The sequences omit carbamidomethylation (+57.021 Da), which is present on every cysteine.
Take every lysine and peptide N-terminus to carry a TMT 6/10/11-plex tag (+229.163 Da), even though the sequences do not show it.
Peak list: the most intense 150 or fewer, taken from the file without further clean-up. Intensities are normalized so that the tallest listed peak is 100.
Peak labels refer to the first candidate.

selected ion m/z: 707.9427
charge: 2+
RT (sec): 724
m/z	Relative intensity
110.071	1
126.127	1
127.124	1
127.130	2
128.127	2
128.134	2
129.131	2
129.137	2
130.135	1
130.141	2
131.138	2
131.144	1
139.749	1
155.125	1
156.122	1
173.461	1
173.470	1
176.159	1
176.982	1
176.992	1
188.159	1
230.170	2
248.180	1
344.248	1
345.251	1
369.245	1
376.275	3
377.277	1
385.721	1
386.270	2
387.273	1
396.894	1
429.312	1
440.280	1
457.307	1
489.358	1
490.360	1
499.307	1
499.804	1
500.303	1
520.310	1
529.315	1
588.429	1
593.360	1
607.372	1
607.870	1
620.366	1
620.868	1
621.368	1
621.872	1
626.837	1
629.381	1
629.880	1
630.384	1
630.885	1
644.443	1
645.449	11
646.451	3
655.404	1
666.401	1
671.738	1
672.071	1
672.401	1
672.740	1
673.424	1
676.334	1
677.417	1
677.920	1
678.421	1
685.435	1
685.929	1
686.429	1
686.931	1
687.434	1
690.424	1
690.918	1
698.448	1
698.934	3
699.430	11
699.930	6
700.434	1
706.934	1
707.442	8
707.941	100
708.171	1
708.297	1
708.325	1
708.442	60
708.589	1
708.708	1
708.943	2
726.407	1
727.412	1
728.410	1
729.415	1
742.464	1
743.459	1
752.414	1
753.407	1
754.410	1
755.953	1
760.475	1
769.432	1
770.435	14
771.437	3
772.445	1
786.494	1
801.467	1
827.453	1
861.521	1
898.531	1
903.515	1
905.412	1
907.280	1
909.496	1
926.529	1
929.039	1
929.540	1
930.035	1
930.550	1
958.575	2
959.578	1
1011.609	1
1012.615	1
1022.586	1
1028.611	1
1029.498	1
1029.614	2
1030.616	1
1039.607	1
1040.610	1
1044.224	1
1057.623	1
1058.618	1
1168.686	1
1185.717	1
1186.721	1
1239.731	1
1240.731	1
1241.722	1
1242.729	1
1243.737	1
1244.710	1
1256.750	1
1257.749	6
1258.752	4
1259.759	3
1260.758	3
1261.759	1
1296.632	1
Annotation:
m/z 376.275: y1
m/z 489.358: y2
m/z 588.429: y3
m/z 645.449: y4
m/z 760.475: y5
m/z 861.521: y6
m/z 958.575: y7
m/z 1029.614: y8
m/z 386.270: b1
m/z 457.307: b2
m/z 655.404: b4
m/z 770.435: b5
m/z 385.721: b5²⁺
m/z 827.453: b6
m/z 926.529: b7
m/z 1039.607: b8
m/z 520.310: b8²⁺
m/z 742.464: y5-H2O
m/z 1011.609: y8-H2O
m/z 440.280: b2-NH3
m/z 753.407: b5-NH3
m/z 909.496: b7-NH3
m/z 1022.586: b8-NH3
m/z 429.312: a2
m/z 898.531: a7
m/z 698.934: precursor-H2O²⁺
m/z 699.430: precursor-NH3²⁺
m/z 707.941: precursor²⁺
m/z 230.170: cleaved tag
m/z 126.127: reporter ion
m/z 127.124: reporter ion
m/z 127.130: reporter ion
m/z 128.127: reporter ion
m/z 128.134: reporter ion
m/z 129.131: reporter ion
m/z 129.137: reporter ion
m/z 130.135: reporter ion
m/z 130.141: reporter ion
m/z 131.138: reporter ion
m/z 131.144: reporter ion
m/z 377.277: y1 isotope
m/z 387.273: b1 isotope
m/z 490.360: y2 isotope
m/z 646.451: y4 isotope
m/z 699.930: precursor-NH3²⁺ isotope
m/z 700.434: precursor-NH3²⁺ 2nd isotope
m/z 754.410: b5-NH3 isotope
m/z 771.437: b5 isotope
m/z 772.445: b5 2nd isotope
m/z 959.578: y7 isotope
m/z 1012.615: y8-H2O isotope
m/z 1030.616: y8 isotope
m/z 1040.610: b8 isotope
Suggested sequence: RAPTDGVIK (prob. 99%)
Molecular formula: C57[13C]8H113N15[15N]2O17 | Error: -0.1 ppm | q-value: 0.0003 | Source protein: Aminopeptidase-like protein (CTHT_0065300, G0SG74) | Location: 323-331 | Observed mass: 1413.871 Da | Order taken from the database: none

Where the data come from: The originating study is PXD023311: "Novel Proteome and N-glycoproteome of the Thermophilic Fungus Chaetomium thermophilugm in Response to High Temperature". Sample source (organism): Thermochaetoides thermophila. Conditions of this sample: strain: CGMCC 3.17990; material: mycelium; medium: CCM medium; time: 3 days growth; temperature: 30, 50 and 55 °C mixed in one TMT set; fraction: 13. Enzyme used for proteolysis: trypsin. Precursors were fragmented using HCD; instrument: Q Exactive Plus.